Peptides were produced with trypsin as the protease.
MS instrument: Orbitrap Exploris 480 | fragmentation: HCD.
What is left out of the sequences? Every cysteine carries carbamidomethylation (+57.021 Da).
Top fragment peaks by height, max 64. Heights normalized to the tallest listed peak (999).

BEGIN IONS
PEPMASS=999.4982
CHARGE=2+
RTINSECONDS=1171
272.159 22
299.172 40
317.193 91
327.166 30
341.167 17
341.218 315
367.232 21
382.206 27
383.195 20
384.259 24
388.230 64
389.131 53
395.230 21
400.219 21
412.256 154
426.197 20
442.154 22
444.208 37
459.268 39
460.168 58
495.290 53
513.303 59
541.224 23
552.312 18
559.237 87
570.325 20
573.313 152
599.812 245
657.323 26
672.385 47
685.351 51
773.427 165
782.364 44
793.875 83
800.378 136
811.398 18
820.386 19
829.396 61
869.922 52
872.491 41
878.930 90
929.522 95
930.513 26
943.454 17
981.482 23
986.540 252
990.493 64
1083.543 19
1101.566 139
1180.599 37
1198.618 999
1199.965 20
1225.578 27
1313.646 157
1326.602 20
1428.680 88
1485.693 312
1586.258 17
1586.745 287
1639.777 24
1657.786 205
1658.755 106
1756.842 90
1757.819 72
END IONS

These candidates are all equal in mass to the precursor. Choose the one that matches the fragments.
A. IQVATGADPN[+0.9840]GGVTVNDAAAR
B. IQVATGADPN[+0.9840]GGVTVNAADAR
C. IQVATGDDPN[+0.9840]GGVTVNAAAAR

Option C. Totals of matched b and y ions: 14 for A, 12 for B and 29 for C.

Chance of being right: 0.99
Annotated peaks:
| m/z | ion |
|---|---|
| 1198.618 | y13 |
| 341.218 | b3 |
| 1485.693 | y16 |
| 1586.745 | y17 |
| 986.540 | y11 |
| 599.812 | y13^2+ |
| 1657.786 | y18 |
| 773.427 | y8 |
| 1313.646 | y14 |
| 412.256 | b4 |
| 573.313 | y6 |
| 1101.566 | y12 |
| 800.378 | b8 |
| 929.522 | y10 |
| 317.193 | y3 |
| 878.930 | y19^2+ |
| 1756.842 | y19 |
| 1428.680 | y15 |
| 793.875 | y17^2+ |
| 990.493 | precursor-H2O^2+ |
| 388.230 | y4 |
| 829.396 | y18^2+ |
| 513.303 | b5 |
| 495.290 | b5-H2O |
| 389.131 | internal TGDD |
| 869.922 | y19-H2O^2+ |
| 685.351 | b7 |
| 672.385 | y7 |
| 782.364 | b8-H2O |
| 872.491 | y9 |
| 299.172 | internal QVA |
| 459.268 | y5 |
| 1180.599 | y13-H2O |
| 1225.578 | b13 |
| 657.323 | y14^2+ |
| 1639.777 | y18-H2O |
| 384.259 | a4 |
| 272.159 | internal VAT |
| 395.230 | b4-NH3 |
| 400.219 | internal QVAT |
| 570.325 | b6 |
| 426.197 | internal PN[+0.9840]GGV |
| 820.386 | y18-H2O^2+ |
| 552.312 | b6-H2O |